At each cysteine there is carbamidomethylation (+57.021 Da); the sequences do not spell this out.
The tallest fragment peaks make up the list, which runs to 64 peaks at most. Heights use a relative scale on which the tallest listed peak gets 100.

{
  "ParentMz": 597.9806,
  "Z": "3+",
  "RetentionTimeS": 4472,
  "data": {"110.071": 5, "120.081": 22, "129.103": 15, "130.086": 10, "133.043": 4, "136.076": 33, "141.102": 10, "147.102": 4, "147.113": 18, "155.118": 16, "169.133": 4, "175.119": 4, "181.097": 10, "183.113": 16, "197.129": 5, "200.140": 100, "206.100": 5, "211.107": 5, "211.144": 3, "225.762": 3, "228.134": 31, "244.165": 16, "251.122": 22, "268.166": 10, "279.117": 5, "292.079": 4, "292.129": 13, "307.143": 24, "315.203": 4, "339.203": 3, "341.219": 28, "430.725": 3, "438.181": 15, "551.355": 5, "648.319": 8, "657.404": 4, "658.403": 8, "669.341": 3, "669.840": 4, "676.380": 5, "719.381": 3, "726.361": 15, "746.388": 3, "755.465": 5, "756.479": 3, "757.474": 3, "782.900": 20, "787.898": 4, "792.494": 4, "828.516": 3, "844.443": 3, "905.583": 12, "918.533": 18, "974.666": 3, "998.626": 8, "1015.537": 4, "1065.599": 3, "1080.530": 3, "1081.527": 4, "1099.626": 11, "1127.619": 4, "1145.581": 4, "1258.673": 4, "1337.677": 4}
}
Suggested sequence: NILNGTVFREPIMCK
Certainty: 99%
Calculated monoisotopic mass: 1790.9171 Da | Precursor mass error: +1.6 ppm | Matched intensity: 52% | Backbone bonds with an ion: 8 of 14 | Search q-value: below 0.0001 | Protein's organism: Solanum lycopersicum | Neutral mass: 1790.920 Da | Order not fixed by the main ion series: N1-I2, G5-V7, F8-E10, P11-I12
Peak identities: 147.113 = y1+ | 307.143 = y2+ | 438.181 = y3+ | 648.319 = y5+ | 1080.530 = y8+ | 1337.677 = y11+ | 669.341 = y11++ | 726.361 = y12++ | 782.900 = y13++ | 228.134 = b2+ | 341.219 = b3+ | 129.103 = y1-H2O+ | 130.086 = y1-NH3+ | 211.107 = b2-NH3+ | 200.140 = a2+ | 211.144 = internal PI | 292.079 = internal MC | 120.081 = F immonium | 133.043 = C(cam) immonium | 669.840 = y11++ isotope | 1081.527 = y8+ isotope

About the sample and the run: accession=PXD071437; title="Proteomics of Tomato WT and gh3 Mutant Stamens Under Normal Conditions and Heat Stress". Derived from Solanum lycopersicum. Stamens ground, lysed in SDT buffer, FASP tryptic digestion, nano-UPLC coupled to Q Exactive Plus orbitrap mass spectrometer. Experimental condition: strain: Micro-Tom; material: stamens from 10 mm floral buds. The protease here was trypsin.